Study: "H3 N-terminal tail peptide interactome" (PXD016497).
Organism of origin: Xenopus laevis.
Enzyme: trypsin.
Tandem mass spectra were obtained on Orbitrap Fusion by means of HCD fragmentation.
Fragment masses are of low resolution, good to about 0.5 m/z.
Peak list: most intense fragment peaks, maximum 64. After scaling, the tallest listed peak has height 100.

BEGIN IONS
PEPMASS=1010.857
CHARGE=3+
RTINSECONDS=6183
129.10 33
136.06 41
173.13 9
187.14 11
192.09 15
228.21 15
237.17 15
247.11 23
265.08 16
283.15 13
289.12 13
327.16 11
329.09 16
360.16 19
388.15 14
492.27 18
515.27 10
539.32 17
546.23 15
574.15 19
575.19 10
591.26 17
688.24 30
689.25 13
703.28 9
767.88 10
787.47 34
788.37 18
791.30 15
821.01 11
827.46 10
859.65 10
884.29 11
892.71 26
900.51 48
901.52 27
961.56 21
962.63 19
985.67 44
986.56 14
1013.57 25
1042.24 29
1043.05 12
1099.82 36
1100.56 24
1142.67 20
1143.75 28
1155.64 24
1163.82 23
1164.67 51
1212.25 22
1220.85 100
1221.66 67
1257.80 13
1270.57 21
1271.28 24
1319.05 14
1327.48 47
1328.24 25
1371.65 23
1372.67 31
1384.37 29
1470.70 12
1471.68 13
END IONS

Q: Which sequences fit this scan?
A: YTLNVLEDLGEGQKVNDEIIVNWVNR
Confidence: confident

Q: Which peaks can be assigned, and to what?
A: 289.12: y2, 388.15: y3, 688.24: y5, 787.47: y6, 900.51: y7, 1013.57: y8, 1142.67: y9, 1371.65: y11, 1470.70: y12, 892.71: y15^2+, 985.67: y17^2+, 1042.24: y18^2+, 1099.82: y19^2+, 1220.85: y21^2+, 1270.57: y22^2+, 1327.48: y23^2+, 265.08: b2, 492.27: b4, 591.26: b5, 247.11: b2-H2O, 360.16: b3-H2O, 1100.56: b10-H2O, 237.17: a2, 136.06: imm. Y, 689.25: y5 isotope, 788.37: y6 isotope, 901.52: y7 isotope, 1471.68: y12 isotope

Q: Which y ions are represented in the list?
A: y2, y3, y5, y6, y7, y8, y9, y11, y12, y15, y17, y18, y19, y21, y22 and y23.

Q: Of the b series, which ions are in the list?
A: b2, b4 and b5.